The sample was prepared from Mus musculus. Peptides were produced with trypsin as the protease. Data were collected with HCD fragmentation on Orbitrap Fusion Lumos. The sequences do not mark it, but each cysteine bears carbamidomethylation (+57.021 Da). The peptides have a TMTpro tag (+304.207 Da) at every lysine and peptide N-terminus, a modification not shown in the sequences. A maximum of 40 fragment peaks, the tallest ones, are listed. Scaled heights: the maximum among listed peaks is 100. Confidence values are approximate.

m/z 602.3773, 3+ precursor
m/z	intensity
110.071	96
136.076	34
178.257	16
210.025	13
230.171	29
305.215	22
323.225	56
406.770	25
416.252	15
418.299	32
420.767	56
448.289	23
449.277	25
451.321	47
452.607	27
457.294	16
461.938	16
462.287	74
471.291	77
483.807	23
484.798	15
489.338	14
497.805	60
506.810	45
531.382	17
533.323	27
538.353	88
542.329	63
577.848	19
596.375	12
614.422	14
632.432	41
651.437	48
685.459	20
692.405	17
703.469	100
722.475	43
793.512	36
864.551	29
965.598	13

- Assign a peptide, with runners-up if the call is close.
  LLTAHTAAALSK (0.99)

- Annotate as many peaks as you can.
  110.071 imm H, 305.215 intact tag, 418.299 b1, 420.767 b5++, 451.321 y1, 462.287 b6-H2O++, 471.291 b6++, 497.805 b7-H2O++, 506.810 b7++, 531.382 b2, 533.323 b8-H2O++, 538.353 y2, 542.329 b8++, 577.848 b9++, 596.375 parent-H2O+++, 614.422 b3-H2O, 632.432 b3, 651.437 y3, 685.459 b4-H2O, 703.469 b4, 722.475 y4, 793.512 y5, 864.551 y6, 965.598 y7

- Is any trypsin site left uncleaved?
  No missed sites.